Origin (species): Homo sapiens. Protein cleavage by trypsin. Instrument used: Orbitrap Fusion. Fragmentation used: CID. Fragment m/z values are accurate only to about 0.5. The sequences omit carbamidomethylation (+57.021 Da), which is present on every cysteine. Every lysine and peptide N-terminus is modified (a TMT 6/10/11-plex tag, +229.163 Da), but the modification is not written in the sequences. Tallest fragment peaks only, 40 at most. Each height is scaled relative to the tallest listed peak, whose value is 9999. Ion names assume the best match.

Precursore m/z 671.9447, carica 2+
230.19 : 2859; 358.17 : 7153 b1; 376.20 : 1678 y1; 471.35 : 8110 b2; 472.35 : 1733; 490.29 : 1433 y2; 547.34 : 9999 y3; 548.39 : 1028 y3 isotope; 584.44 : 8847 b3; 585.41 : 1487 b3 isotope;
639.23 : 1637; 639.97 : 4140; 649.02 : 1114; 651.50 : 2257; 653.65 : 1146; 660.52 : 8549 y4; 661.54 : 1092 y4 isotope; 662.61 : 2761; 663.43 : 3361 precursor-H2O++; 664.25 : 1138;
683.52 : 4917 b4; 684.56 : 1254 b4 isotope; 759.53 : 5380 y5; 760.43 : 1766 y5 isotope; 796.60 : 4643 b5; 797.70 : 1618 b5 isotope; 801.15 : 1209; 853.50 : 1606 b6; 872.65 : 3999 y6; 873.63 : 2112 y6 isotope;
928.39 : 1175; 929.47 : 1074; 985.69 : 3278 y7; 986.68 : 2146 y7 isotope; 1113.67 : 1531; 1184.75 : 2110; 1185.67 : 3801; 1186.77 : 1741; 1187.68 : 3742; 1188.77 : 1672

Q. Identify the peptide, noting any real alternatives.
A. {"QLIVLGNK": 0.99}

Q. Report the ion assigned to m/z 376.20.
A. The peak at m/z 376.20 comes from y1, that is, the last residue (K), charge 1+.

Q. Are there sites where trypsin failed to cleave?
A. No site was missed.

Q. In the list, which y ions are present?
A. y1, y2, y3, y4, y5, y6 and y7.